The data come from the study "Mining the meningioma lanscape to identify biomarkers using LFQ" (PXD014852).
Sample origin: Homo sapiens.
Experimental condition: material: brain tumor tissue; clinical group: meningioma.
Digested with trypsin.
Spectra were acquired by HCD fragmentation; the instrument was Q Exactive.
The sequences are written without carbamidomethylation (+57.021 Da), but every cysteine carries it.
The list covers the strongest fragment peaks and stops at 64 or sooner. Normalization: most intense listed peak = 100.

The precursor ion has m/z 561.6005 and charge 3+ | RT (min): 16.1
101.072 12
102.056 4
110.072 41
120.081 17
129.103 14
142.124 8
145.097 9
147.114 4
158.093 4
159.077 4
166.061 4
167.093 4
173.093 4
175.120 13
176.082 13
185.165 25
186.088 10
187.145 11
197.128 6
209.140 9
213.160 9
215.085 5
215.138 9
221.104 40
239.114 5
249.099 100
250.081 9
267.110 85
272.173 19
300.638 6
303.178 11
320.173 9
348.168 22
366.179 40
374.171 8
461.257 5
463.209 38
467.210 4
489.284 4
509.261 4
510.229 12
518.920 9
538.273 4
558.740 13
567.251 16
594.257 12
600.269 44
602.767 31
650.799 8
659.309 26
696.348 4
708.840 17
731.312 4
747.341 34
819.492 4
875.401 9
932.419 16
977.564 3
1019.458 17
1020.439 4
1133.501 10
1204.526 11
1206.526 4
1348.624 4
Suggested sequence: EHVIANSGQFHCQR
Estimated probability: 99%
Chemical formula: C70H107N25O22S | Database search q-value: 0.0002 | Protein: Nck-associated protein 1-like (NCKAP1L, P55160) | Protein positions: 327-340 | Protein's organism: Homo sapiens | Measured neutral mass: 1681.780 Da | Residues whose order the peaks leave open: E1-H2
Peak identities: y1 at 175.120 | y2 at 303.178 | y3 at 463.209 | y4 at 600.269 | y4²⁺ at 300.638 | y5 at 747.341 | y5²⁺ at 374.171 | y6 at 875.401 | y7 at 932.419 | y8 at 1019.458 | y8²⁺ at 510.229 | y9 at 1133.501 | y9²⁺ at 567.251 | y10 at 1204.526 | y10²⁺ at 602.767 | y11²⁺ at 659.309 | y12²⁺ at 708.840 | b2 at 267.110 | b3 at 366.179 | y1-NH3 at 158.093 | y9-NH3²⁺ at 558.740 | y10-NH3²⁺ at 594.257 | y11-NH3²⁺ at 650.799 | b2-H2O at 249.099 | b3-H2O at 348.168 | b4-H2O at 461.257 | a1 at 102.056 | a2 at 239.114 | internal-VI-CO at 185.165 | internal-AN at 186.088 | internal-VI at 213.160 | imm. Q at 101.072 | imm. H at 110.072 | imm. F at 120.081